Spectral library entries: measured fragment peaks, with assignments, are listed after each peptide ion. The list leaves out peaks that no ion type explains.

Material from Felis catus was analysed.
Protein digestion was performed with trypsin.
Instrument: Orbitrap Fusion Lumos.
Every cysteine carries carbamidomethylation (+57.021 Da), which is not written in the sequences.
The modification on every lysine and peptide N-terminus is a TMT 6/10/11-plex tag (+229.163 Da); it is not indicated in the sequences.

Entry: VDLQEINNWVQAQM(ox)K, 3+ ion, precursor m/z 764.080
'101.07','1065' imm. Q
'102.05','1023' imm. E
'159.09','7868' imm. W
'230.17','7122' cleaved tag
'376.28','9999' y1
'459.31','3819' y2-CH4SO
'523.31','2746' y2
'587.37','2854' y3-CH4SO
'651.37','4213' y3
'658.41','5405' y4-CH4SO
'722.41','4451' y4
'786.47','6588' y5-CH4SO
'833.44','2120' y5-NH3
'850.47','5836' y5
'885.53','2752' y6-CH4SO
'927.54','6482' b6
'949.54','1895' y6
'1041.58','4377' b7
'1127.62','1918' a8
'1138.59','1854' b8-NH3
'1155.62','9224' b8
Match confidence: almost certain

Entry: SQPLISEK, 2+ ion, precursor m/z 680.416
'230.17','9999' cleaved tag
'289.21','701' a1
'317.20','4231' b1
'376.28','3713' y1
'417.27','2003' a2
'445.26','4782' b2
'592.35','4492' y3
'655.40','2671' b4
'671.42','1654' precursor-H2O++
'671.91','2378' precursor-NH3++
'705.44','1595' y4
'768.48','2488' b5
'818.52','1000' y5
'897.57','691' y6-H2O
'915.57','8554' y6
Match confidence: almost certain

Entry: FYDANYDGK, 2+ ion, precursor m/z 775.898
'230.17','9999' cleaved tag
'376.28','3857' y1
'377.24','2803' b1
'433.30','6528' y2
'655.33','2592' b3
'767.39','2198' precursor-NH3++
'840.41','2514' b5
'1118.50','2547' b7
Match confidence: almost certain